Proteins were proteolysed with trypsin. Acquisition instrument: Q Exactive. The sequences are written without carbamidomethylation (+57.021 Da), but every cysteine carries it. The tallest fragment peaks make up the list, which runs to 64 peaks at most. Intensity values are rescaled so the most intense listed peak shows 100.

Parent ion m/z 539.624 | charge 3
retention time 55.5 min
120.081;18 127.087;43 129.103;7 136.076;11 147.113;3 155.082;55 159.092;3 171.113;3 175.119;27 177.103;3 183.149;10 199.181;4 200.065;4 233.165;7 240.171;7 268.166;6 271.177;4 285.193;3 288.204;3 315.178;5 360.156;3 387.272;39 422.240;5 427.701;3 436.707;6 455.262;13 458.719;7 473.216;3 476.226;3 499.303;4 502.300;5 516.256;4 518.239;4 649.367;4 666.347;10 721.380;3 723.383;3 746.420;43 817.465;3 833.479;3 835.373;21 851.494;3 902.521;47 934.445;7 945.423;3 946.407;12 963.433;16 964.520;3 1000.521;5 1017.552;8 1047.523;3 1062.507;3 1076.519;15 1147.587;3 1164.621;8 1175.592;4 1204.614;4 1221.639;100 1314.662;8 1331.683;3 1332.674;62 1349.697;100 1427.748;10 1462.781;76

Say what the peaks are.
120.08  imm. F
127.09  a2
155.08  b2
175.12  y1
240.17  a3
268.17  b3
271.18  y2-NH3
288.20  y2
360.16  internal PFD
387.27  y3
476.23  internal GFDR
502.30  y4
516.26  internal FDRP
649.37  y5
666.35  y11-H2O^2
723.38  y12-NH3^2
746.42  y6
902.52  y7
1000.52  y8-NH3
1017.55  y8
1147.59  y9-NH3
1164.62  y9
1204.61  y10-NH3
1221.64  y10
1331.68  y11-H2O
1332.67  y11-NH3
1349.70  y11
1462.78  y12

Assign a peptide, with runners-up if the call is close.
{"GPIQGFDRPFDVIR": "high, 99%"}

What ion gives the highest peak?
That peak, m/z 1349.697, is y11: the last 11 residues (QGFDRPFDVIR), charge 1+.

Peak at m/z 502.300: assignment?
Ion y4 is the peak at m/z 502.300: the last 4 residues (DVIR), charge 1+.